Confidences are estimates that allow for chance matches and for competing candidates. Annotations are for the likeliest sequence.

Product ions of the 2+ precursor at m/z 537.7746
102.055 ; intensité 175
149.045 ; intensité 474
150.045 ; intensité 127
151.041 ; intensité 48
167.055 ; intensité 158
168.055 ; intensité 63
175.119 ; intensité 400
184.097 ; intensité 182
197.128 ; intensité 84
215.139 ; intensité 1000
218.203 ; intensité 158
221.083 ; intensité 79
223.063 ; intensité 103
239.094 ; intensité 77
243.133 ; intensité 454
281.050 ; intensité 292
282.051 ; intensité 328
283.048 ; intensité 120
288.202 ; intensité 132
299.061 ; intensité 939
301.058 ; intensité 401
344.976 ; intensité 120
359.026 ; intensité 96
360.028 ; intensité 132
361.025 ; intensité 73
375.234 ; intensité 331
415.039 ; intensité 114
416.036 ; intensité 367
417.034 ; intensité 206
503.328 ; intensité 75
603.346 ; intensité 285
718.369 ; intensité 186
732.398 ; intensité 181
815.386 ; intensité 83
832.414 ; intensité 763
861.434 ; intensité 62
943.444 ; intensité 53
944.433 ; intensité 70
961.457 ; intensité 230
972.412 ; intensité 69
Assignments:
175.119	y1
288.202	y2
375.234	y3
603.346	y4
718.369	y5
832.414	y6
961.457	y7
243.133	b2
815.386	y6-NH3
943.444	y7-H2O
944.433	y7-NH3
215.139	a2
102.055	imm E
Interpretation: LENDK(succ)SIR
Probability correct: 99%
Mods: succinylation on K5; Chemical formula: C44H75N13O18; Monoisotopic mass: 1073.5353 Da; Share of listed intensity explained: 45%; Protein: Enoyl-CoA delta isomerase 1, mitochondrial (Eci1, P42125); Protein positions: 72-79; Species: Mus musculus; Order not fixed by the main ion series: none

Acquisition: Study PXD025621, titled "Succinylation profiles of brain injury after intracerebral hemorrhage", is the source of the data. Taxon: Mus musculus. The sample: strain: C57BL/6; material: brain tissue; treatment: sham (saline injection); time: 3 days after surgery; extract: succinyllysine-enriched peptides. Proteins were cut into peptides with trypsin. Instrument and fragmentation method: Q Exactive HF, HCD.